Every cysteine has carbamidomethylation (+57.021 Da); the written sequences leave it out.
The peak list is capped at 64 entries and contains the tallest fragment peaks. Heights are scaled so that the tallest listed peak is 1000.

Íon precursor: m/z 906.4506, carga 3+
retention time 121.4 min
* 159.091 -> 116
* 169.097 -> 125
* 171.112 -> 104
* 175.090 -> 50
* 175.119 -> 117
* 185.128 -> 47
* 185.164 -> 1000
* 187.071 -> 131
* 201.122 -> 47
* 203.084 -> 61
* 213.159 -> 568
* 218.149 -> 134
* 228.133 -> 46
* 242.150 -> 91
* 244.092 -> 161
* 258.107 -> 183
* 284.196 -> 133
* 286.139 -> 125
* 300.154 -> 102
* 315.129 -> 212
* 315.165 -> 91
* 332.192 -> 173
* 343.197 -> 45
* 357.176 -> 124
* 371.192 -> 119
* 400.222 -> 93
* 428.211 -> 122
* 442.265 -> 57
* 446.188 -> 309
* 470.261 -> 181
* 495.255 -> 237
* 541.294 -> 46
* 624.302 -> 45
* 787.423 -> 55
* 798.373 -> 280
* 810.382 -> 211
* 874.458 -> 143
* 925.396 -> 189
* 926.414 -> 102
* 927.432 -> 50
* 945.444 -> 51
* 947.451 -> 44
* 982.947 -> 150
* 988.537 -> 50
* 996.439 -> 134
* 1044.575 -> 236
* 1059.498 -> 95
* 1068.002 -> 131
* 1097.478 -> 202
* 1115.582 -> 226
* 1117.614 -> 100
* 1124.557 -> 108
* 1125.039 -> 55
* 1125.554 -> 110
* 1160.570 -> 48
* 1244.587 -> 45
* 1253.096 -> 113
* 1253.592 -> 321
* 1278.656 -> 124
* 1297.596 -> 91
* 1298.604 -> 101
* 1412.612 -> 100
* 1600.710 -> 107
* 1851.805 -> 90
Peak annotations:
- 159.091: W immonium
- 171.112: int VA
- 185.128: int AL
- 185.164: a2
- 187.071: int AD
- 201.122: y2-NH3
- 213.159: b2
- 218.149: y2
- 228.133: int LGG
- 242.150: int ALG
- 258.107: int ADA
- 284.196: b3
- 286.139: int VAD
- 300.154: int DAL
- 315.165: y3-NH3
- 332.192: y3
- 357.176: int VADA
- 371.192: int ADAL
- 442.265: a5
- 470.261: b5
- 495.255: y4
- 624.302: y5
- 810.382: y6
- 925.396: y7
- 926.414: y17(2+)
- 982.947: y18(2+)
- 996.439: y8
- 1059.498: y20-NH3(2+)
- 1068.002: y20(2+)
- 1097.478: y9
- 1124.557: y21(2+)
- 1244.587: y24-NH3(2+)
- 1253.096: y24(2+)
- 1253.592: y24(2+) iso1
- 1297.596: y11
- 1298.604: y11 iso1
- 1412.612: y12
- 1600.710: y14
- 1851.805: y17
Plausible peptides:
#1 LVADALGILGGHSTDSLTADWEYNAK 99%
Formula: C120H185N31O41
Theoretical neutral mass: 2716.3344 Da
Backbone bonds with an ion: 17 of 25
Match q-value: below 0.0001
Organism: Ruegeria pomeroyi
Neutral mass: 2716.330 Da
Order not fixed by the main ion series: L1-V2, D4-A5, G7-I8, G10-H12, S13-T14, S16-L17, A25-K26

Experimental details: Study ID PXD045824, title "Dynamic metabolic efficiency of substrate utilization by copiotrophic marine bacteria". Species listed for the study: Alteromonas macleodii and Ruegeria pomeroyi DSS-3. For digestion, trypsin was used. The measurements were made on Orbitrap Fusion.